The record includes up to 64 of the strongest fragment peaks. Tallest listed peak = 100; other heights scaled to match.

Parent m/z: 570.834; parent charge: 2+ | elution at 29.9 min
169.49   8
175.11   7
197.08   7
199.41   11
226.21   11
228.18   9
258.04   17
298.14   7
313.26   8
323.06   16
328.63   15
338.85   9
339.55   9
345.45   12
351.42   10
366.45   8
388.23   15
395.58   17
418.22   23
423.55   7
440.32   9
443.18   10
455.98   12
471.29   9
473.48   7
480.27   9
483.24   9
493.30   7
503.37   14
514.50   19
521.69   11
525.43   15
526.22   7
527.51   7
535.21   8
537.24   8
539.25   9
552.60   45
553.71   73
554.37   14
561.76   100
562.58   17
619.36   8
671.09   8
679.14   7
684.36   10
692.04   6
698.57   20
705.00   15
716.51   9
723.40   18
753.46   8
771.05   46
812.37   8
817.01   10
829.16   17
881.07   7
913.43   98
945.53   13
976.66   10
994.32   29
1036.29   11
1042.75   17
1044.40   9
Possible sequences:
#1 NLTNPIEVIK 95%
Calculated mass: 1139.6550 Da | Cleavages seen: 4 of 9 | Residues whose order the peaks leave open: N1-L2, P5-I9
Peak identities:
- 561.76: parent-H2O^2
- 913.43: y8
- 994.32: b9
- 698.57: y6
- 443.18: b4
- 471.29: y4-NH3
- 228.18: b2
- 812.37: y7

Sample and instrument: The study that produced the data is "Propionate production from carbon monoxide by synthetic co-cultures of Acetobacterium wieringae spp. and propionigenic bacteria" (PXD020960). Species in the dataset: Acetobacterium wieringae and Anaerotignum neopropionicum DSM 3847. Recorded for this sample: strain: Acetobacterium wieringae strain JM + Anaerotignum neopropionicum DSM 3847; material: cell pellet; treatment: carbon monoxide with 20 mM acetate; medium: basal medium with 1 mM formate, 0.1 g/L yeast extract, 20 mM acetate, CO/N2/CO2 (50:30:20) headspace; time: day 4; extract: SDS lysate, in-gel trypsin digest; fraction: gel slice 1. The peptides result from digestion with trypsin. MS/MS on LTQ Orbitrap, fragmentation by CID. MS2 resolution: low (0.5 m/z tolerance).